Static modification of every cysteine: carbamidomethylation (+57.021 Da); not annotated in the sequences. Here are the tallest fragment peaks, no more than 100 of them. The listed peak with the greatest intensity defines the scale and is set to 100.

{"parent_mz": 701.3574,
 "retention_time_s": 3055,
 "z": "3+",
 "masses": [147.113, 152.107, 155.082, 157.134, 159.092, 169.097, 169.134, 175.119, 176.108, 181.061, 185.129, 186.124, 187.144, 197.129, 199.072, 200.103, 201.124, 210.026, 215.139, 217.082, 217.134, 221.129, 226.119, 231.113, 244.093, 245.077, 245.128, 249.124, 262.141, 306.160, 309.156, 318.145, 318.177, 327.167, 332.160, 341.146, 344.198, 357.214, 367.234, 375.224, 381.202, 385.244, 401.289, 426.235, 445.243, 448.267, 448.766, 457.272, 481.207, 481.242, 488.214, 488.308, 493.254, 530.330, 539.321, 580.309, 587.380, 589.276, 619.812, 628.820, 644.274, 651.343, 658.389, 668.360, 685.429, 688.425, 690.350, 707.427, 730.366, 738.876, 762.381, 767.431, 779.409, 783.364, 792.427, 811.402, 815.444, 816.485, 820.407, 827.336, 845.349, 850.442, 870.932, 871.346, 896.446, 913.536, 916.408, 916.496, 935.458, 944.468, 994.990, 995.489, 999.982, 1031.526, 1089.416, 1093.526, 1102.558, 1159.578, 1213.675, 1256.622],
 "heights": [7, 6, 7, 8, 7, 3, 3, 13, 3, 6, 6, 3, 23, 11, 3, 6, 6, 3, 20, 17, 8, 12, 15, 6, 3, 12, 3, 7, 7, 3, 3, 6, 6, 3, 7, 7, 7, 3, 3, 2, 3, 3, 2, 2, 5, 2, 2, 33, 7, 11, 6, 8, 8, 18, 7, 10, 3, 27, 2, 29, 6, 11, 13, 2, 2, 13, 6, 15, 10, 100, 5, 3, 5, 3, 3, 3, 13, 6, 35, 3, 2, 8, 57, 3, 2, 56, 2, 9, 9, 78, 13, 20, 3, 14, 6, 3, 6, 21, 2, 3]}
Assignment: LTFTYPASTGRN[+0.9840]FDEILR (favoured)
Precursor neutral mass: 2101.050 Da
Annotated peaks:
* 738.876 = y13++
* 944.468 = y16++
* 870.932 = y15++
* 820.407 = y14++
* 187.144 = a2
* 995.489 = y17++ 13C
* 215.139 = b2
* 530.330 = y4
* 175.119 = y1
* 994.990 = y17++
* 197.129 = b2-H2O
* 730.366 = y13-NH3++
* 935.458 = y16-H2O++
* 332.160 = int(YPA)
* 344.198 = b3-H2O
* 690.350 = y12++
* 1102.558 = y9-H2O
* 445.243 = b4-H2O
* 811.402 = y14-H2O++
* 792.427 = y6
* 401.289 = y3

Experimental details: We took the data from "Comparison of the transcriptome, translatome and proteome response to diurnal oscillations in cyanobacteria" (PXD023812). The sample is from Synechocystis sp. PCC 6803 substr. GT-I. Sample details: strain: PCC 6803 substrain GT-I; material: cells; medium: BG-11; setting: turbidostat photobioreactor, artificial day-night light regime, 7% CO2. The digest was prepared with trypsin. Fragmentation was carried out by HCD, with Q Exactive HF as the instrument.